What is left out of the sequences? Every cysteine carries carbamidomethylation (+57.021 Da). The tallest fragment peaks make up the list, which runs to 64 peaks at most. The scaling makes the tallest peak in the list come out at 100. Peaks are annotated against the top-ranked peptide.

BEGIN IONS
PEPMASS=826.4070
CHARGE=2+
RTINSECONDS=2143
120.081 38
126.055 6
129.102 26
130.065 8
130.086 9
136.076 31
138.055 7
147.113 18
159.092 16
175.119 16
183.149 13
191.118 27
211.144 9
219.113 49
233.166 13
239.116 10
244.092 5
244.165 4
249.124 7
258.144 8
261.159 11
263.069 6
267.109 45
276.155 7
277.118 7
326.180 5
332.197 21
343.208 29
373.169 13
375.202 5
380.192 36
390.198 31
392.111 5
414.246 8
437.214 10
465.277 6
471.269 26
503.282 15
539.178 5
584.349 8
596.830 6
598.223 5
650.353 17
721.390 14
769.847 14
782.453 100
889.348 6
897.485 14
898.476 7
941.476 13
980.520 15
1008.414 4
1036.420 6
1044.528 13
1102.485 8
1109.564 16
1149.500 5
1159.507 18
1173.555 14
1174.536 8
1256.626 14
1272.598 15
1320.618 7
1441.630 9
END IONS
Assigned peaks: 175.119 y1, 343.208 y3, 414.246 y4, 471.269 y5, 584.349 y6, 782.453 y8, 897.485 y9, 1044.528 y10, 1173.555 y11, 1320.618 y12, 219.113 b2, 332.197 b3, 326.180 y3-NH3, 980.520 y10-CH4SO, 1109.564 y11-CH4SO, 1256.626 y12-CH4SO, 191.118 a2, 392.111 internal-EM[Oxidation]D, 539.178 internal-FEM[Oxidation]D, 120.081 imm(F)
Likeliest peptide: AFLFEM[Oxidation]DPTLGAPAR
Confidence: 90%
Mods: oxidation on M6 | Chemical formula: C75H114N18O22S | Monoisotopic mass: 1650.8076 Da | Precursor mass error: -4.9 ppm | Explained intensity: 44% | Measured neutral mass: 1650.799 Da | Order not fixed by the main ion series: A1-F2, P8-T9, P13-A14

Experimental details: Taxon: Trichuris suis. SDS-PAGE band excised, reduced, alkylated, in-gel trypsin digestion; nano-LC on Acclaim PepMap C18 (25 cm) with acetonitrile/formic acid gradient; Q Exactive HF Orbitrap, positive mode, top-10 HCD data-dependent acquisition. The peptides come from proteins digested with trypsin.